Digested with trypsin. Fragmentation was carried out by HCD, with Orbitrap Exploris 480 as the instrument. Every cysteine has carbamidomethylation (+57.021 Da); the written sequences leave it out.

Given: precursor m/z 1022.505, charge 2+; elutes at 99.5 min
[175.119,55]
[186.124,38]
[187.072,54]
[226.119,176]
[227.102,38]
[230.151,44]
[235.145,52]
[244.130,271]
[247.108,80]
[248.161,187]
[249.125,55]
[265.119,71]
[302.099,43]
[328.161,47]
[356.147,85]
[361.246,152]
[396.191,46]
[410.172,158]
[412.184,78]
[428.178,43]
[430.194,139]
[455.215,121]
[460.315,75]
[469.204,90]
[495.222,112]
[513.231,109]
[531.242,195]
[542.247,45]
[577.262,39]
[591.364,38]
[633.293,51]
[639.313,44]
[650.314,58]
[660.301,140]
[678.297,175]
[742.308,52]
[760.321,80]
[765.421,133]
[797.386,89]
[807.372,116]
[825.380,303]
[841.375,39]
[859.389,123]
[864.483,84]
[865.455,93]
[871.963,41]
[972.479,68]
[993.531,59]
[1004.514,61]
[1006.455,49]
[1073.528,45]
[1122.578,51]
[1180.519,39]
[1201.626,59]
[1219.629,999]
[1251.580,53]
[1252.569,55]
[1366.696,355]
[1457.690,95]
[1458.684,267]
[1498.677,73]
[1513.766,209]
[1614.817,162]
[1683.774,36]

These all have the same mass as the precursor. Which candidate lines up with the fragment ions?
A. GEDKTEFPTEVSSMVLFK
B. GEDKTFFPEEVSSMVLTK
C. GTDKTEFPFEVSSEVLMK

Which one? B, GEDKTFFPEEVSSMVLTK. Series b and y, matched ions: 7 for A, 19 for B and 1 for C.

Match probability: 0.99
Fragment annotation: 187.072 -> b2; 227.102 -> PE internal; 230.151 -> y2-18; 244.130 -> DK internal; 248.161 -> y2; 249.125 -> TF internal; 302.099 -> b3; 356.147 -> PEE internal; 361.246 -> y3; 396.191 -> TFF internal; 412.184 -> b4-18; 430.194 -> b4; 455.215 -> PEEV internal; 460.315 -> y4; 513.231 -> b5-18; 531.242 -> b5; 542.247 -> PEEVS internal; 660.301 -> b6-18; 765.421 -> y7; 797.386 -> a7; 807.372 -> b7-18; 825.380 -> b7; 864.483 -> y8; 871.963 -> y15^2; 993.531 -> y9; 1122.578 -> y10; 1180.519 -> b10; 1201.626 -> y11-18; 1219.629 -> y11; 1366.696 -> y12; 1513.766 -> y13; 1614.817 -> y14; 1683.774 -> b15